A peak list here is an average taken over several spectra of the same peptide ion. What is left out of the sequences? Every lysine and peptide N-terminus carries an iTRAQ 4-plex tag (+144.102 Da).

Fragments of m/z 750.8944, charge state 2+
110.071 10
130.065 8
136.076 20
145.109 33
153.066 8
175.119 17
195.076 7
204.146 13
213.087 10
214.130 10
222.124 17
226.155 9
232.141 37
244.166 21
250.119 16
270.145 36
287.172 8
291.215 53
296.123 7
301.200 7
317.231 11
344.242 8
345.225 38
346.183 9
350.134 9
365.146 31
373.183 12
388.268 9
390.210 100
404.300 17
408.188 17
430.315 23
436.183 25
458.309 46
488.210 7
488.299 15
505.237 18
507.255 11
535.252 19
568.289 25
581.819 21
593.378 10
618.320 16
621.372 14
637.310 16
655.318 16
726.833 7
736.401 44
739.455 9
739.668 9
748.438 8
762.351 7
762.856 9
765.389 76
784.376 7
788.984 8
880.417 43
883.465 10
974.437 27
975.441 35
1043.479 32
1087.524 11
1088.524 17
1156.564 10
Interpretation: SILYDFIDTNR
Confidence in the match: 0.99
Modifications: only the fixed ones
Chemical formula: C65[13C]3H105N16[15N]O21
Residues whose order the peaks leave open: T9-N10
Ion assignments:
imm Y	136.08
tag ion	145.11
y1	175.12
a1	204.15
b1	232.14
a2	317.23
b2	345.23
y3-NH3	373.18
y3	390.21
a3	430.32
b3	458.31
y4-NH3	488.21
y4	505.24
a4	593.38
y5	618.32
b4	621.37
b5	736.40
y6	765.39
y7	880.42
b6	883.47
y8	1043.48
y9	1156.56

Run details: The biological source of the sample is Plasmodium falciparum. Fragmented using HCD.